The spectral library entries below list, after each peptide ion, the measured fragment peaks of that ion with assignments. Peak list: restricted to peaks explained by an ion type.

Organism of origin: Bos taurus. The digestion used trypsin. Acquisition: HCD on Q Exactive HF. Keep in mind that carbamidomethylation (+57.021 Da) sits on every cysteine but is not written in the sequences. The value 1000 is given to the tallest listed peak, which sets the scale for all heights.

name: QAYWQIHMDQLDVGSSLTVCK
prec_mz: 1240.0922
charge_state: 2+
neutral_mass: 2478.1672
peakList:
  159.090: 199  # W immonium
  200.104: 202  # b2
  307.143: 1000  # y2
  315.143: 194  # WQ internal
  363.166: 344  # b3
  406.211: 279  # y3
  507.256: 422  # y4
  532.216: 223  # b4-NH3
  660.283: 168  # b5-NH3
  677.301: 214  # b5
  707.368: 181  # y6
  773.365: 178  # b6-NH3
  851.427: 365  # y8
  910.429: 201  # b7-NH3
  950.489: 308  # y9
  1065.522: 187  # y10
  1231.587: 428  # prec-NH3++
  1512.654: 171  # b12-NH3
  1513.650: 223  # b12-NH3 iso1
  1552.730: 167  # y14
Estimated confidence: 99%

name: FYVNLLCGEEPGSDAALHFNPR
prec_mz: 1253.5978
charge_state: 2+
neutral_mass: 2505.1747
peakList:
  175.119: 62  # y1
  214.119: 71  # VN internal
  228.134: 75  # NL internal
  272.172: 209  # y2
  283.144: 203  # a2
  311.139: 258  # b2
  327.203: 81  # VNL internal
  341.217: 82  # NLL internal
  377.182: 76  # YVN internal
  386.214: 139  # y3
  410.206: 96  # b3
  490.266: 64  # YVNL internal
  524.248: 154  # b4
  533.281: 197  # y4
  609.337: 123  # a5
  620.305: 71  # b5-NH3
  637.333: 223  # b5
  670.339: 305  # y5
  733.392: 58  # b6-NH3
  750.417: 79  # b6
  783.424: 119  # y6
  854.464: 73  # y7
  925.498: 312  # y8
  1184.582: 64  # y11
  1245.079: 62  # prec-NH3++
  1281.630: 1000  # y12
  1410.671: 263  # y13
  1539.717: 106  # y14
  1596.738: 420  # y15
  1756.777: 529  # y16
  1869.851: 265  # y17
Estimated confidence: 99%

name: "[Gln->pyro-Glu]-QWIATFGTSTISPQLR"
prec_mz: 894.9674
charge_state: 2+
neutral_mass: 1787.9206
peakList:
  120.081: 809  # F immonium
  175.119: 582  # y1
  226.119: 224  # PQ internal
  411.202: 611  # b3
  482.241: 322  # b4
  513.315: 517  # y4
  565.274: 472  # b5-H2O
  583.286: 281  # b5
  600.346: 699  # y5
  712.347: 197  # b6-H2O
  814.473: 206  # y7
  901.505: 442  # y8
  1002.560: 209  # y9
  1059.576: 1000  # y10
  1206.646: 487  # y11
  1307.694: 300  # y12
Estimated confidence: 99%

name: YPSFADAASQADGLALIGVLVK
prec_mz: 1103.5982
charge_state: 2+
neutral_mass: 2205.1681
peakList:
  136.076: 342  # Y immonium
  147.113: 500  # y1
  233.129: 417  # a2
  246.181: 351  # y2
  261.124: 303  # b2
  332.161: 263  # PSF internal
  348.153: 259  # b3
  359.263: 461  # y3
  403.197: 370  # PSFA internal
  515.353: 1000  # y5
  518.223: 495  # PSFAD internal
  628.439: 437  # y6
  681.280: 438  # b6
  741.526: 273  # y7
  812.566: 380  # y8
  823.359: 275  # b8
  982.668: 424  # y10
  1097.700: 340  # y11
  1168.733: 530  # y12
  1281.537: 354  # b13
  1296.788: 316  # y13
  1383.817: 836  # y14
  1454.863: 641  # y15
  1465.664: 253  # b15
  1525.894: 283  # y16
  1526.896: 290  # y16 iso1
  1640.924: 353  # y17
  1711.963: 331  # y18
Estimated confidence: 99%